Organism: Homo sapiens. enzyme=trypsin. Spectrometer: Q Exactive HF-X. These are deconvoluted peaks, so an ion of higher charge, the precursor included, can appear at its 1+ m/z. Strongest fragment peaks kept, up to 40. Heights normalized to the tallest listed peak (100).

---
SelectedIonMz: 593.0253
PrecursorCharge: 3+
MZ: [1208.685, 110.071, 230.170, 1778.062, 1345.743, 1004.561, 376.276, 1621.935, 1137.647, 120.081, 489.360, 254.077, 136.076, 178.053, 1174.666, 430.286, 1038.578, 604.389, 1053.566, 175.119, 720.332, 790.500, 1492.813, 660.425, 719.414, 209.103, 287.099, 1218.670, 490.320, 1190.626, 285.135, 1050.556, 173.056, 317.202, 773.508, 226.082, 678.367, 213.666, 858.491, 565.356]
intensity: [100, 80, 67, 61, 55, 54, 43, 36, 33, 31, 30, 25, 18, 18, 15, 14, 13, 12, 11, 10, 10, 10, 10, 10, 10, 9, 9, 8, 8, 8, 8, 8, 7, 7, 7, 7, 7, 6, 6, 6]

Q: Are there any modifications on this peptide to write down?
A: Yes. Modification list: a TMT 6/10/11-plex tag on the N-terminus, a TMT 6/10/11-plex tag on K1, carbamidomethylation on C2 and a TMT 6/10/11-plex tag on K10.

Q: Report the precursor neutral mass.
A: 1776.054 Da, the result of (m/z minus 1.00728) times 3.

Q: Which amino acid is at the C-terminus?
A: K = lysine.

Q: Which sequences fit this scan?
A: [TMT6plex]-K[TMT6plex]C[Carbamidomethyl]AADLGLNK[TMT6plex] - 0.99

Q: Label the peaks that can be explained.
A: whole tag = 230.170; y1 = 376.276; y2 = 490.320; y4 = 660.425; y5 = 773.508; a3 = 790.500; b5 = 1004.561; b7 = 1174.666

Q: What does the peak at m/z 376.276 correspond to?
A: For m/z 376.276, the assignment is y1: the last residue (K), charge 1+.